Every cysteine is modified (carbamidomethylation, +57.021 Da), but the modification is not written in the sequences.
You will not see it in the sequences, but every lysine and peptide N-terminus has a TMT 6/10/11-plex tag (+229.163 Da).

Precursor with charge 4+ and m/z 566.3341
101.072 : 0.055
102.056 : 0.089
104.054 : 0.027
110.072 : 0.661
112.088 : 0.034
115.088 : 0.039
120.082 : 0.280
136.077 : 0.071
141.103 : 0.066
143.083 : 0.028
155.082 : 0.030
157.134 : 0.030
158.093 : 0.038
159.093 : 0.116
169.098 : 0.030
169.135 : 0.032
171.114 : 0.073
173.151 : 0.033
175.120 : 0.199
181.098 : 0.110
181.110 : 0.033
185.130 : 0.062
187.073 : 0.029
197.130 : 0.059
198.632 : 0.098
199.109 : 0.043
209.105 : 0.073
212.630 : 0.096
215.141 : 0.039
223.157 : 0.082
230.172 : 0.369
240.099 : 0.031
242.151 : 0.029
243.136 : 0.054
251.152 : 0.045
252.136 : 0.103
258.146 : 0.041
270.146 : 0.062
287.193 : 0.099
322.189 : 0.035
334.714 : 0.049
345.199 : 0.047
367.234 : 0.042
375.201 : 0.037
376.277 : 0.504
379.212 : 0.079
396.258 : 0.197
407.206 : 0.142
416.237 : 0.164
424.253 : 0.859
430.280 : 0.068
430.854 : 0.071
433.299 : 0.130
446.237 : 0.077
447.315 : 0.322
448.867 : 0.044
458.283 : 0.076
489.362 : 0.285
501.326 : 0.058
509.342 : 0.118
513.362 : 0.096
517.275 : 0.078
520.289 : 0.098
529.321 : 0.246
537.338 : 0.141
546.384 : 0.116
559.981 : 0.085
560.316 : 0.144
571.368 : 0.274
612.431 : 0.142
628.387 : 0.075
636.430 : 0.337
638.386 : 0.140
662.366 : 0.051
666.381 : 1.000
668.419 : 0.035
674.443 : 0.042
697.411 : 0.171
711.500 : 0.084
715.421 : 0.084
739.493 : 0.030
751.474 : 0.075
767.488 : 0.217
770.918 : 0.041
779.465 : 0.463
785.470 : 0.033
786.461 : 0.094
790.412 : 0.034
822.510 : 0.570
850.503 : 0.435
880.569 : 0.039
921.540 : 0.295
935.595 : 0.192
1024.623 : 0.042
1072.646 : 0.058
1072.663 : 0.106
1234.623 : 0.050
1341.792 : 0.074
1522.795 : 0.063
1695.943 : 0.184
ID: GHIELAAPTAHIWFLK (almost certain)
Elemental formula: C103[13C]8H170N24[15N]2O24 | Theoretical neutral mass: 2261.3090 Da | Share of listed intensity explained: 65% | Species: Cupriavidus necator
Assignments:
376.277: y1+ +K
489.362: y2+ +L
636.430: y3+ +F
822.510: y4+ +W
935.595: y5+ +I
1072.646: y6+ +H
1341.792: y9+ +PTA
287.193: b1+ +G
424.253: b2+ +H
212.630: b2++
537.338: b3+ +I
666.381: b4+ +E
779.465: b5+ +L
850.503: b6+ +A
921.540: b7+ +A
396.258: a2+
509.342: a3+
638.386: a4+
751.474: a5+
115.088: AA-CO internal
141.103: AP-CO internal
143.083: AA internal
157.134: LA-CO internal
169.098: AP internal
171.114: PT-CO internal
181.098: PT-H2O internal
181.110: AH-CO internal
185.130: LA internal
199.109: PT internal
209.105: AH internal
215.141: IE-CO internal
223.157: HI-CO internal
243.136: IE internal
251.152: HI internal
252.136: APT-H2O internal
270.146: APT internal
322.189: AHI internal
407.206: PTAH internal
520.289: PTAHI internal
102.056: imm E
110.072: imm H
120.082: imm F
159.093: imm W
230.172: tag ion

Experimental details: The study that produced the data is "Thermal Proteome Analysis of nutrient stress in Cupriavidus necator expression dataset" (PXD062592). The material is from Cupriavidus necator H16. Experimental condition: strain: H16; material: cells. Digestion was done with trypsin. Acquired on Q Exactive. Note that fragments of known charge are reported as if singly charged.